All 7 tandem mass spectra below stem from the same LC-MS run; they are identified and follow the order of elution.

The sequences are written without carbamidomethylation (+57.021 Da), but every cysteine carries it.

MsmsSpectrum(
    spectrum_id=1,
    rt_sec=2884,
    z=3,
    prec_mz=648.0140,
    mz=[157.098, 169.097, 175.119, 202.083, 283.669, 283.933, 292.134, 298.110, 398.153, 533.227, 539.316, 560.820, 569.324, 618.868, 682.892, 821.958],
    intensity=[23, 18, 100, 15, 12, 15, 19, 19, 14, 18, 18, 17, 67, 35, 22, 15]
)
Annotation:
175.119	y_1 +R
569.324	y_9++
618.868	y_10++ +V
682.892	y_11++ +Q
157.098	b_2 +VG
560.820	y_9-NH3++
202.083	internal SN
Leading candidate: VGGSNYQVPVEVRPERR - high
Error: +1.1 ppm | Source protein: Small ribosomal subunit protein uS7 (rpsG, Q8CWU6) | Measured neutral mass: 1941.020 Da

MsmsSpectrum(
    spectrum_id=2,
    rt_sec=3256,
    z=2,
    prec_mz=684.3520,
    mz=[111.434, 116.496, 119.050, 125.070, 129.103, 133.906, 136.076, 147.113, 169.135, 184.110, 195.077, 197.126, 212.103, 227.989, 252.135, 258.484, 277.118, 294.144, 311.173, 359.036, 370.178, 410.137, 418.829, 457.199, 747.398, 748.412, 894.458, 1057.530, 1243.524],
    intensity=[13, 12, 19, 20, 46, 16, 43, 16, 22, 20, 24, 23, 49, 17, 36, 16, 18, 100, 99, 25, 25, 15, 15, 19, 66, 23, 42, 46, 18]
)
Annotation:
147.113	y_1 +K
747.398	y_9
894.458	y_10 +F
1057.530	y_11 +Y
212.103	b_2 +NP
311.173	b_3 +V
129.103	y_1-H2O
195.077	b_2-NH3
294.144	b_3-NH3
184.110	a_2
136.076	immonium Y
Leading candidate: NPVYFGGGSAASIK - high
Error: +1.0 ppm | Source protein: Cyclic-di-AMP phosphodiesterase (SP_2205, A0A0H2USK7) | Measured neutral mass: 1366.689 Da

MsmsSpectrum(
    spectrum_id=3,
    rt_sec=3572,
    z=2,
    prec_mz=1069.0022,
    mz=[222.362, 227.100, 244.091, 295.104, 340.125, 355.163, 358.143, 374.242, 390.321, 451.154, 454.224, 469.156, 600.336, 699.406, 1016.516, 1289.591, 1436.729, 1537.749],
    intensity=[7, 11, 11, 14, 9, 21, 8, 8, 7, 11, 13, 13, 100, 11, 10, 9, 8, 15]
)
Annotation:
374.242	y_3 +QVK
600.336	y_5 +PE
699.406	y_6 +V
1016.516	y_9 +STE
1537.749	y_14
244.091	b_2 +EN
358.143	b_4 +GG
340.125	b_4-H2O
355.163	internal PEQ
Leading candidate: ENGGEITFDSASTEVPEQVK - high
Error: +1.9 ppm | Source protein: Foldase protein PrsA (prsA, Q97R51) | Measured neutral mass: 2135.990 Da

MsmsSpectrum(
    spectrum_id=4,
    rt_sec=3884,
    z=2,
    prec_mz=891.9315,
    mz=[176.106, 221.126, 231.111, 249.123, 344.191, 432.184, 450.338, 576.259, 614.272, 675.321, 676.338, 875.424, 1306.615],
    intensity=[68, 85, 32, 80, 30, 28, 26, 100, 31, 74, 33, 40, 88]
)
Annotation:
576.259	y_6
675.321	y_7 +V
1306.615	y_13
249.123	b_2 +FT
231.111	b_2-H2O
344.191	b_3-H2O
221.126	a_2
432.184	internal PGNY
Leading candidate: FTIDPGNYTVVGEGADK - high
Error: +0.7 ppm | Source protein: Xanthine/uracil permease family protein (SP_0287, A0A0H2UNH2) | Measured neutral mass: 1781.848 Da

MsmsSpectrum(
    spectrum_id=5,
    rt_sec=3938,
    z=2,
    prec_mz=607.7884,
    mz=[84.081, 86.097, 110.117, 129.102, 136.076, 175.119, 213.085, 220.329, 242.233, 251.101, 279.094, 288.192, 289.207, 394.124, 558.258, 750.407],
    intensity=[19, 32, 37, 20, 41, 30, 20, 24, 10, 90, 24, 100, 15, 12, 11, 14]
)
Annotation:
175.119	y_1 +R
750.407	y_6
279.094	b_2 +DY
394.124	b_3 +D
251.101	a_2
86.097	immonium L/I
136.076	immonium Y
Leading candidate: DYDATVFDIR - high
Error: +0.6 ppm | Source protein: Choline binding protein E (cbpE, A0A0H2UPM5) | Measured neutral mass: 1213.562 Da

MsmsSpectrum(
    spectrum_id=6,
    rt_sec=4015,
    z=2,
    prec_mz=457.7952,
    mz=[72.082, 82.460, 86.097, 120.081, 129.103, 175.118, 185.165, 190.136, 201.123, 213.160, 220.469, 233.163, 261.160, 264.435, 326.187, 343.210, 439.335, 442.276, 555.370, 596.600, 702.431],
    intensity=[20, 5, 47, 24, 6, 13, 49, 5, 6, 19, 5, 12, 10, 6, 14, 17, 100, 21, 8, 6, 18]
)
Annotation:
175.118	y_1 +R
343.210	y_3 +PA
442.276	y_4 +V
555.370	y_5 +L
702.431	y_6 +F
213.160	b_2 +LV
326.187	y_3-NH3
185.165	a_2
261.160	internal FL
72.082	immonium V
86.097	immonium L/I
120.081	immonium F
Leading candidate: LVFLVPAR - very high
Error: +1.0 ppm | Source protein: Large ribosomal subunit assembly factor BipA (bipA, A0A0H2UP44) | Measured neutral mass: 913.576 Da

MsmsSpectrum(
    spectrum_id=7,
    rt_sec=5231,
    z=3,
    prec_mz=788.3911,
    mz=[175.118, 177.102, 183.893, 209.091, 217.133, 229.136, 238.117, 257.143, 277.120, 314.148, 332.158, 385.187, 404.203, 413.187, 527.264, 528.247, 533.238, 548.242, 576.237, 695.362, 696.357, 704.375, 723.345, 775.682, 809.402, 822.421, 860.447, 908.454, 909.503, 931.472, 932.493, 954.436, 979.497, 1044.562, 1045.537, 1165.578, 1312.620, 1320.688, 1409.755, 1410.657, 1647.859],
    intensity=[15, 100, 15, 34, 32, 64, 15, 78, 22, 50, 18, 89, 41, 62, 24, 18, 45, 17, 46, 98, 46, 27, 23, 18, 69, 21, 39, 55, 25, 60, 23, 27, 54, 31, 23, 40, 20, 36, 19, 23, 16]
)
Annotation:
175.118	y_1 +R
527.264	y_4 +NHT
695.362	y_6 +PA
809.402	y_7 +N
908.454	y_8 +V
979.497	y_9 +A
1409.755	y_13
954.436	b_8
696.357	y_13-H2O++
209.091	b_2-H2O
413.187	b_4-H2O
576.237	b_5-H2O
314.148	internal PFS-H2O
332.158	internal PFS
Leading candidate: EPGFYFVNPFSVAVNPANHTR - high
Error: +0.8 ppm | Source protein: Band 7 domain-containing protein (SP_2132, A0A0H2US28) | Measured neutral mass: 2362.151 Da

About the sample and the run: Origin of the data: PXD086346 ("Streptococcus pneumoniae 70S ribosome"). The origin of the sample is Streptococcus pneumoniae TIGR4. The sample: strain: TIGR4; material: purified 70S ribosome; genotype: wild type; extract: in-gel trypsin digest, three gel slices. Enzyme: trypsin. Instrument: Q Exactive HF.